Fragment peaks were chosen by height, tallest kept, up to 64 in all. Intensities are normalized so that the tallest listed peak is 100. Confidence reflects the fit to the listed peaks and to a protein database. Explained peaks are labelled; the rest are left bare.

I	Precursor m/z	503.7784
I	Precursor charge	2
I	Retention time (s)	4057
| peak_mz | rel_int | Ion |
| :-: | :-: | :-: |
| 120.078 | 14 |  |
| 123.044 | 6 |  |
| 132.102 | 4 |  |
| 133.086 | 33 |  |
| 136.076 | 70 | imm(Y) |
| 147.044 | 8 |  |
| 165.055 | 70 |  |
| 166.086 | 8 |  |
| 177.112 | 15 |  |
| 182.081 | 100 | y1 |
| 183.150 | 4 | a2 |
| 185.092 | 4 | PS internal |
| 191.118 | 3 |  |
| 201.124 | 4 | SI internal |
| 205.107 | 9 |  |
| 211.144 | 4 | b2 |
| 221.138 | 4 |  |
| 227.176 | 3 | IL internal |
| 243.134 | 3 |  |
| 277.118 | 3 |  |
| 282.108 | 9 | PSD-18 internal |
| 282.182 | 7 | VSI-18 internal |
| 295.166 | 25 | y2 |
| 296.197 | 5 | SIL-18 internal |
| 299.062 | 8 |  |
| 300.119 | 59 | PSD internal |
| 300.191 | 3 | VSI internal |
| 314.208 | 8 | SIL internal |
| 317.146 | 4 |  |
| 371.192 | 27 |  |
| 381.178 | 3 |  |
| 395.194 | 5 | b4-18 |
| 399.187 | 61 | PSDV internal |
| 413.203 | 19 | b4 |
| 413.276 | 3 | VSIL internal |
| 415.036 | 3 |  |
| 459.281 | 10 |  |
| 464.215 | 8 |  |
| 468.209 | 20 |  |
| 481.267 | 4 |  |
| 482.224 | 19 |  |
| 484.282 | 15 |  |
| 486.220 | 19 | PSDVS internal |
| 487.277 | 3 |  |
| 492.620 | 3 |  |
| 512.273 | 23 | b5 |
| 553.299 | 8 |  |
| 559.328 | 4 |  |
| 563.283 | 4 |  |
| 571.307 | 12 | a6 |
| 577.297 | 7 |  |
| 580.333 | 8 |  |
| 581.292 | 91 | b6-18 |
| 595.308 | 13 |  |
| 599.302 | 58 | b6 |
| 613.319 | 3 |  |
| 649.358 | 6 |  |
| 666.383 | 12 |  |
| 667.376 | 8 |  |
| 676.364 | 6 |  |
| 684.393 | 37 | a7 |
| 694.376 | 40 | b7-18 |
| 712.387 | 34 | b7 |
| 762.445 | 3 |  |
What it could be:
* LPSDVSILY | 0.99
PTMs: none | Calculated mass: 1005.5383 Da | Error: +4.0 ppm | Protein match: Glutamate-rich protein 1 (ERICH1, Q86X53) | Species: Homo sapiens | Order taken from the database: L1-P2, S3-D4

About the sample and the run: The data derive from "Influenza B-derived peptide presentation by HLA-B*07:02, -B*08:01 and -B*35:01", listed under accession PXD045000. This one is from Homo sapiens. Experimental condition: strain: C1R.B*35:01; material: B-lymphoblastoid cells; genotype: transfected with HLA-B*35:01; treatment: uninfected; extract: HLA class I peptides immunopurified with W6/32 antibody; fraction: pool 5. Digestion protocol: none (no protease). For these measurements the instrument was Q Exactive.